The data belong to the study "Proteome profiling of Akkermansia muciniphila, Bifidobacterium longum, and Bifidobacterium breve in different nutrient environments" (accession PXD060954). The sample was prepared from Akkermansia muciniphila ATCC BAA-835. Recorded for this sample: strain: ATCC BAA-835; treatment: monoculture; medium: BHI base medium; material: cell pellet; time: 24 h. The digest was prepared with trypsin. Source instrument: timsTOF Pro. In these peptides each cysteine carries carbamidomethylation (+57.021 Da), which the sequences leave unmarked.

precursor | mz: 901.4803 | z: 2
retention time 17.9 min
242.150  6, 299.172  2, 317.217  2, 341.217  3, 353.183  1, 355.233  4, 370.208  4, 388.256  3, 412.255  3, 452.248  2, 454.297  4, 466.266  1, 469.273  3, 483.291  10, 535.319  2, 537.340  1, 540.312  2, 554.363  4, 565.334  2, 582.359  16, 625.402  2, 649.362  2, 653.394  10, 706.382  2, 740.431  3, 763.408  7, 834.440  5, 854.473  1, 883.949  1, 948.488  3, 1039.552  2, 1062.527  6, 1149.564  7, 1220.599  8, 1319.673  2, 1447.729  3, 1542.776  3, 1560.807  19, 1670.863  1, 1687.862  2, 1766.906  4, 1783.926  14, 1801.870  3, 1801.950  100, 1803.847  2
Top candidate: LQIGAVASNNAGGNFAGLK
Assignment confidence: very strong
Modifications: none; Chemical formula: C78H128N24O25; Mass error: -1.2 ppm; Explained intensity: 86%; Protein match: Ice-binding protein C-terminal domain-containing protein (Amuc_2165, B2UPU4); Species: Akkermansia muciniphila; Precursor neutral mass: 1800.946 Da
Peak labels:
- 242.15: b2
- 299.17: QIG internal
- 317.22: y3
- 341.22: IGAV internal
- 355.23: b3
- 370.21: QIGA internal
- 388.26: y4
- 412.26: b4
- 466.27: b5-17
- 483.29: b5
- 535.32: y5
- 554.36: a6
- 565.33: b6-17
- 582.36: b6
- 625.40: a7
- 649.36: y6
- 653.39: b7
- 706.38: y7
- 740.43: b8
- 763.41: y8
- 834.44: y9
- 854.47: b9
- 948.49: y10
- 1039.55: b11
- 1062.53: y11
- 1149.56: y12
- 1220.60: y13
- 1319.67: y14
- 1447.73: y16
- 1542.78: b17
- 1560.81: y17
- 1670.86: y18-18
- 1801.95: precursor